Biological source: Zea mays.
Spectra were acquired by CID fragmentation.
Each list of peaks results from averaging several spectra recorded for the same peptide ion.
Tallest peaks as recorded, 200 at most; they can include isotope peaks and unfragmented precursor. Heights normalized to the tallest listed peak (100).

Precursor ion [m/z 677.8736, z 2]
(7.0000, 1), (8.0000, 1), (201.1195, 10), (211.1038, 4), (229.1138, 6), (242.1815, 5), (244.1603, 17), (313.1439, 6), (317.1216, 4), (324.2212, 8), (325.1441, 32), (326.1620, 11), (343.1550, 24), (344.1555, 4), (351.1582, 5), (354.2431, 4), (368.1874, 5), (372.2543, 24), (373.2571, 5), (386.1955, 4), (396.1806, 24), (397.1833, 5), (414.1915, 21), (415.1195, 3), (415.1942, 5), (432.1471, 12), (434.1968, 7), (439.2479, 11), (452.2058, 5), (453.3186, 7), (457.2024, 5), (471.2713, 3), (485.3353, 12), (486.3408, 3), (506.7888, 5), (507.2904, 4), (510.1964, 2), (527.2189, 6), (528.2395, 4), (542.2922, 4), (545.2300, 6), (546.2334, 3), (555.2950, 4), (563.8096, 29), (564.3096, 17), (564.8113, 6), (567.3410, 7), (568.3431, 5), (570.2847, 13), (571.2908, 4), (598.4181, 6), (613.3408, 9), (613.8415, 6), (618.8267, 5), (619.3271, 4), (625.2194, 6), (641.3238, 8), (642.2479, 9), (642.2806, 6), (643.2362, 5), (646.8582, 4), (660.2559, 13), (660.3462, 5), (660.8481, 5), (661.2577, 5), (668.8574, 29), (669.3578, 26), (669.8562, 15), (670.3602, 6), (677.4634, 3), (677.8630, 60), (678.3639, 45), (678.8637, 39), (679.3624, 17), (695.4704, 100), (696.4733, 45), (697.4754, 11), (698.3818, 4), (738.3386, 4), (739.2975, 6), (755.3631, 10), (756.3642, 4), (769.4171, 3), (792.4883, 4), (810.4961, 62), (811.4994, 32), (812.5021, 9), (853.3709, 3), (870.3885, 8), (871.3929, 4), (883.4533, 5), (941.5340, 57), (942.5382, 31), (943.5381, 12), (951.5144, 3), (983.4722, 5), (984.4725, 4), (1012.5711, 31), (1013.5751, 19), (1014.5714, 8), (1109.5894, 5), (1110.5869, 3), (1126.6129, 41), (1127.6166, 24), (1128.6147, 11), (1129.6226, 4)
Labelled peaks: {"244.1603": "y2", "372.2543": "y3", "485.3353": "y4", "598.4181": "y5", "695.4704": "y6", "810.4961": "y7", "941.5340": "y8", "471.2713": "y8++", "1012.5711": "y9", "506.7888": "y9++", "1126.6129": "y10", "563.8096": "y10++", "613.3408": "y11++", "229.1138": "b2", "343.1550": "b3", "414.1915": "b4", "545.2300": "b5", "660.2559": "b6", "870.3885": "b8", "983.4722": "b9", "354.2431": "y3-H2O", "792.4883": "y7-H2O", "1109.5894": "y10-NH3", "555.2950": "y10-NH3++", "211.1038": "b2-H2O", "325.1441": "b3-H2O", "396.1806": "b4-H2O", "527.2189": "b5-H2O", "642.2479": "b6-H2O", "739.2975": "b7-H2O", "201.1195": "a2", "386.1955": "a4", "668.8574": "precursor-H2O++", "677.8630": "precursor++", "242.1815": "int LK", "317.1216": "int NAM", "324.2212": "int PLL", "326.1620": "int DPL", "432.1471": "int NAMD", "439.2479": "int DPLL", "457.2024": "int MDPL", "344.1555": "b3 iso1", "373.2571": "y3 iso1", "397.1833": "b4-H2O iso1", "415.1942": "b4 iso1", "486.3408": "y4 iso1", "507.2904": "y9++ iso1", "546.2334": "b5 iso1", "564.3096": "y10++ iso1", "564.8113": "y10++ iso2", "613.8415": "y11++ iso1", "661.2577": "b6 iso1", "669.3578": "precursor-H2O++ iso1", "669.8562": "precursor-H2O++ iso2", "670.3602": "precursor-H2O++ iso3", "678.3639": "precursor++ iso1", "678.8637": "precursor++ iso2", "679.3624": "precursor++ iso3", "696.4733": "y6 iso1", "697.4754": "y6 iso2", "811.4994": "y7 iso1", "812.5021": "y7 iso2", "871.3929": "b8 iso1", "942.5382": "y8 iso1", "943.5381": "y8 iso2", "984.4725": "b9 iso1", "1013.5751": "y9 iso1", "1014.5714": "y9 iso2", "1110.5869": "y10-NH3 iso1", "1127.6166": "y10 iso1", "1128.6147": "y10 iso2", "1129.6226": "y10 iso3"}
Peptide: EVNAMDPLLKPK
How sure: 99%
Close rivals: none
PTMs: none
Stretches of unproven order: P11-K12